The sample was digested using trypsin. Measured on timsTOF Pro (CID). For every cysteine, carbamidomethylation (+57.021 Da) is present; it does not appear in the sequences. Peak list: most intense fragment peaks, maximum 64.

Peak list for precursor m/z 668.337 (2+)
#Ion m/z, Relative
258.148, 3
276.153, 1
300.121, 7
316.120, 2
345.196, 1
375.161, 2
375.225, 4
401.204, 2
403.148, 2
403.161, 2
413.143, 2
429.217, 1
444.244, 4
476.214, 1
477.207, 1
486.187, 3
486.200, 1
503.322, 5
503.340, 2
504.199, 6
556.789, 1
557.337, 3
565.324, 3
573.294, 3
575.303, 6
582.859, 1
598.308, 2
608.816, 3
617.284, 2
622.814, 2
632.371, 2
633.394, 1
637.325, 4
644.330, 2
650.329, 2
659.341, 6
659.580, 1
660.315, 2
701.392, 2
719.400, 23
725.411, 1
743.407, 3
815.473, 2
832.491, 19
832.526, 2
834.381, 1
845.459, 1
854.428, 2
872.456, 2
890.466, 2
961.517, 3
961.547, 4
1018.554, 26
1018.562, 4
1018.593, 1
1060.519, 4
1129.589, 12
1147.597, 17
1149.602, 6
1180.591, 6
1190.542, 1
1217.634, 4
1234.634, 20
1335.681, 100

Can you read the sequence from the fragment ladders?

The precursor ion at m/z 668.337 carries charge 2+, so its neutral mass is 1334.659 Da.

Beginning at water plus a proton (19.018), read the y ions from the C-terminus:
y2 276.153: +257.135 = a gap, perhaps A + W, or E + K, or R + T
y3 375.225: +99.072 = V
y4 503.322: +128.097 = K
y5 632.371: +129.049 = E
y6 719.400: +87.029 = S
y7 832.491: +113.091 = L/I
y8 961.517: +129.026 = E
y9 1018.554: +57.037 = G
y10 1147.597: +129.043 = E
y11 1234.634: +87.037 = S
Interval from the last y ion to the full peptide (MH+): 101.03 = T

b ladder as read from the N-terminus, with a proton (1.007) as the base:
b(n) 375.161: +374.154 = a gap of unknown composition
b(n) 504.199: +129.038 = E
b(n) 617.284: +113.085 = L/I
b(n) 1060.519: +443.235 = a gap of unknown composition
Step from the last b ion to MH+ less water: 257.14 = a gap, perhaps E + K, or R + T

What the steps support is TSEGELSEKV{257.135}; they leave the rest open. L is written for L/I.

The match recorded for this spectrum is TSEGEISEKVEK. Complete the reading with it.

257.135: EK, 257.138 by calculation
The peptide's calculated mass is 1334.657 Da.

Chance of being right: 99%
Assigned peaks:
mz,ion
276.153,y2
375.225,y3
503.322,y4
632.371,y5
719.400,y6
832.491,y7
961.517,y8
1018.554,y9
1147.597,y10
1234.634,y11
375.161,b4
504.199,b5
617.284,b6
1060.519,b10
258.148,y2-18
701.392,y6-18
815.473,y7-17
1129.589,y10-18
608.816,y11-18^2
300.121,b3-18
486.187,b5-18
659.341,precursor-18^2
1335.681,precursor
403.148,internal-SEGE